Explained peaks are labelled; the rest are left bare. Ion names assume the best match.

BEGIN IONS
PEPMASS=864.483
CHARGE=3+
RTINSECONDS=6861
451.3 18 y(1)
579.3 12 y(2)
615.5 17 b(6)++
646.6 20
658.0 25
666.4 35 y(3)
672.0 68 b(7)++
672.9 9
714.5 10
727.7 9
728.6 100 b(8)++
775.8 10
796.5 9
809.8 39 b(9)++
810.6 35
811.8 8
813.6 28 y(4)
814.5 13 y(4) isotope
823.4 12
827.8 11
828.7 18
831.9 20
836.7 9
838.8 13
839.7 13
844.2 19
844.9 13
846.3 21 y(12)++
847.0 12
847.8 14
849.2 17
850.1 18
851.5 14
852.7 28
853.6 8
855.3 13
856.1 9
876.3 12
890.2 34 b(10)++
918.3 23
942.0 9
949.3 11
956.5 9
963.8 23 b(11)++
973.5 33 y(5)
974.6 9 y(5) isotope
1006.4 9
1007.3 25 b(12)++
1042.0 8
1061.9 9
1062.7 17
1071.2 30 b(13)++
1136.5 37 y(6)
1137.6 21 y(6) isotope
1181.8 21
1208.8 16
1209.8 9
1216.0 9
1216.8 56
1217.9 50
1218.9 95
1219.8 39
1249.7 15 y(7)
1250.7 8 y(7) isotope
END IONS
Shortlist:
#1 [TMTpro]-YK[TMTpro]GQSGIIYC[Carbamidomethyl]FSQK[TMTpro]: high
PTMs: a TMTpro tag on the N-terminus, a TMTpro tag on K2, carbamidomethylation on C10 and a TMTpro tag on K14; Calculated monoisotopic mass: 2590.4399 Da; Intensity explained: 42%

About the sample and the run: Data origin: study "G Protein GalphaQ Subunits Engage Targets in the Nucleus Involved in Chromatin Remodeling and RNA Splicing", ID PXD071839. This sample is of Homo sapiens origin. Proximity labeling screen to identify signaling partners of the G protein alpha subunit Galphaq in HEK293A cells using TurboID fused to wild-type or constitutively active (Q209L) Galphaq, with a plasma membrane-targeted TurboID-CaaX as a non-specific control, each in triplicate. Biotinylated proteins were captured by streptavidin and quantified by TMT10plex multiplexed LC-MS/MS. Sample details: strain: HEK293A; material: cells; extract: streptavidin pulldown of biotinylated proteins; multiplexed conditions: Galphaq(Q209L)-TurboID, Galphaq(wild type)-TurboID, TurboID-CaaX control. The digesting enzyme was trypsin. How were the spectra acquired? On Orbitrap Fusion, using CID. Fragment m/z values are accurate only to about 0.5.